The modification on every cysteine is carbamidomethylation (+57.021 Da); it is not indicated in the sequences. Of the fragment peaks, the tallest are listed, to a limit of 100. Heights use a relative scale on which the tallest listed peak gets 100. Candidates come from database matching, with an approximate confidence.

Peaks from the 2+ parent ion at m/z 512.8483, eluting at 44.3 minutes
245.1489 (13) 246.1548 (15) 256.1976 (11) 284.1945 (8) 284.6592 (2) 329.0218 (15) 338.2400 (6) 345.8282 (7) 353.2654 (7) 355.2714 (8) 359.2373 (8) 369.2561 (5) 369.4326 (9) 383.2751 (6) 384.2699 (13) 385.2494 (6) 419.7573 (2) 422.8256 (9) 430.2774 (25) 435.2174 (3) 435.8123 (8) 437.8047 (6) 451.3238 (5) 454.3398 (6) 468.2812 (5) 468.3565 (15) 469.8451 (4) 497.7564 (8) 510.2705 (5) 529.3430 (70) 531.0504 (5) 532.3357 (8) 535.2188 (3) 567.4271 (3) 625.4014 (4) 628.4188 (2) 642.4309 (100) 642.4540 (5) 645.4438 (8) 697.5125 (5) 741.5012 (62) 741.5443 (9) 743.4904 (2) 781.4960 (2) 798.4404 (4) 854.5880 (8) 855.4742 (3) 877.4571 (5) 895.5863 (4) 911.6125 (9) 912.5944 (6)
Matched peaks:
  246.1548 y2
  256.1976 a3
  284.1945 b3
  359.2373 y3
  430.2774 y4
  529.3430 y5
  625.4014 y6-NH3
  642.4309 y6
  741.5012 y7
  854.5880 y8
  911.6125 y9
Best candidate: LGLVLVALAR [0.99]
PTMs: none
Chemical formula: C48H89N13O11
Error: +1.6 ppm
Matched intensity: 57%
Protein match: DUF599 domain-containing protein (CCNA_01070, A0A0H3C5G8)
Location: 114-123
Species: Caulobacter vibrioides
Order not fixed by the main ion series: A9-R10

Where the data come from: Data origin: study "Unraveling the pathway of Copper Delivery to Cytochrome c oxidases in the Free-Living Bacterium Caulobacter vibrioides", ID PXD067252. The sample is from Caulobacter vibrioides NA1000. Sample details: strain: NA1000; material: whole cells. Peptides were produced with trypsin as the protease. Instrument used: timsTOF Pro.